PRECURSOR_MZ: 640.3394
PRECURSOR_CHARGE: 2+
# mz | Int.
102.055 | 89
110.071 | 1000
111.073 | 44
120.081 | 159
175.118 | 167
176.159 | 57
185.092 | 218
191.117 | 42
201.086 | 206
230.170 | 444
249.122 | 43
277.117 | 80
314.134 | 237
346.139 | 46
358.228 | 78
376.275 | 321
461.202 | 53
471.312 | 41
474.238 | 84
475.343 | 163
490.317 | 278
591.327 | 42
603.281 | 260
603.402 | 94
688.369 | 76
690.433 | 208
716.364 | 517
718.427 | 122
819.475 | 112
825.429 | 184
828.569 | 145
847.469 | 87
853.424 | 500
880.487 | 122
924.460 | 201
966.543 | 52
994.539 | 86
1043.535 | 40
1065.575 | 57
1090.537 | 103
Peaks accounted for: {"376.275": "y1 +K(tmt)", "490.317": "y2 +N", "603.402": "y3 +L", "690.433": "y4 +S", "819.475": "y5 +E", "966.543": "y6 +F", "185.092": "b2 +(ac)-AA", "314.134": "b3 +E", "461.202": "b4 +F", "102.055": "E immonium", "120.081": "F immonium", "230.170": "whole tag"}
Ranking: {"(ac)-AAEFESLNK(tmt)": "secure, 99%"}
PTMs: acetylation on the N-terminus and a TMT 6/10/11-plex tag on K9 | Calculated monoisotopic mass: 1278.6659 Da | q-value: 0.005 | Source protein: Beta-ureidopropionase (NEMVEDRAFT_v1g211696, A7SG03) | Organism: Nematostella vectensis

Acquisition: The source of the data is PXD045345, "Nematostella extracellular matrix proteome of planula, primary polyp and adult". The sample is from Nematostella vectensis. Conditions of this sample: material: decellularized mesoglea (extracellular matrix). Enzyme: trypsin. What were the spectra measured on? Q Exactive.